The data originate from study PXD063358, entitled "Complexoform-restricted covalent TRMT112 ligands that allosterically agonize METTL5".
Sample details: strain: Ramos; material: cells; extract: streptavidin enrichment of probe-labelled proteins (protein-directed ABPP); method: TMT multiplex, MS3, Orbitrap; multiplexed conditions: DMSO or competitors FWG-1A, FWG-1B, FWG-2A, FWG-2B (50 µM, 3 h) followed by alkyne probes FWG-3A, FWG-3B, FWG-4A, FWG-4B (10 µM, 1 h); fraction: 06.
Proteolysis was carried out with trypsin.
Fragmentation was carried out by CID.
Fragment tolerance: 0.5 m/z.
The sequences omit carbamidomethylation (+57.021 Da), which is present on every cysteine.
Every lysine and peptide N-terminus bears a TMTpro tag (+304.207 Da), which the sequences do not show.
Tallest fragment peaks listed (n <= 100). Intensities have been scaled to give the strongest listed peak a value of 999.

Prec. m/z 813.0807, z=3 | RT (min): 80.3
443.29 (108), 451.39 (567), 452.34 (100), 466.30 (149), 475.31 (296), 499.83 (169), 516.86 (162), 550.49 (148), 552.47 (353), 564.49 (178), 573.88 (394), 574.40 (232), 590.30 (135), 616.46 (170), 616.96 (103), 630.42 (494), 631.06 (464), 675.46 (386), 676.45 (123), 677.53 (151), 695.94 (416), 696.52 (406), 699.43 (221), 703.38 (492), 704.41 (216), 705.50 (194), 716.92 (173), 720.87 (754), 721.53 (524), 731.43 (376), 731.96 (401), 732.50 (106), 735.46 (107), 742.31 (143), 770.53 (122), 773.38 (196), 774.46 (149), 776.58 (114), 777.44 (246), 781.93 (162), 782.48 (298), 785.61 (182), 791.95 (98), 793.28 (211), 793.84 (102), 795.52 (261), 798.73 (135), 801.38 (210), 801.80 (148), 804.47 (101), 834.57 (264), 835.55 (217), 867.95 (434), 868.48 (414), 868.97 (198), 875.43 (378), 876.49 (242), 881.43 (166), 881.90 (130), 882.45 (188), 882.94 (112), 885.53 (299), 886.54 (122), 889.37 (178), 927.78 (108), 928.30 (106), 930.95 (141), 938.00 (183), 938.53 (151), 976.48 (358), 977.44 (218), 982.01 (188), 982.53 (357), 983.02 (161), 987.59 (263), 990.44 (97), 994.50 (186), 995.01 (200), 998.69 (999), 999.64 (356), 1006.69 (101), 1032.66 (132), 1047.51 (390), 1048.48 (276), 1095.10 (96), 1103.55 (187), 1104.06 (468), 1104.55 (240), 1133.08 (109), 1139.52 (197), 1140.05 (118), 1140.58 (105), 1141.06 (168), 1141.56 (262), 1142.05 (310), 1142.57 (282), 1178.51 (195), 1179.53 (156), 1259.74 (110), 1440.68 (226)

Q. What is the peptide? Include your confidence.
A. VREITENLMATGDLDQDGR
Estimated probability: 0.99

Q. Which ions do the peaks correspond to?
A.
mz,ion
475.31,y4
590.30,y5
703.38,y6
875.43,y8
976.48,y9
1047.51,y10
1178.51,y11
1032.66,b6
516.86,b6²⁺
573.88,b7²⁺
1259.74,b8
630.42,b8²⁺
695.94,b9²⁺
731.43,b10²⁺
781.93,b11²⁺
867.95,b13²⁺
982.01,b15²⁺
1103.55,b17²⁺
885.53,b5-H2O
801.38,y7-NH3 or b12-H2O²⁺
704.41,y6 isotope
876.49,y8 isotope
886.54,b5-H2O isotope
977.44,y9 isotope
1048.48,y10 isotope
1179.53,y11 isotope

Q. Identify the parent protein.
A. Plastin-2 (LCP1, P13796), residues 50 to 68.

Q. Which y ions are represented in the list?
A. y4, y5, y6, y8, y9, y10 and y11.

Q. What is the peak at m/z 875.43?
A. m/z 875.43 corresponds to y8, i.e. the last 8 residues (GDLDQDGR), charge 1+.

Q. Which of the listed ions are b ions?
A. b6, b7, b8, b9, b10, b11, b13, b15 and b17.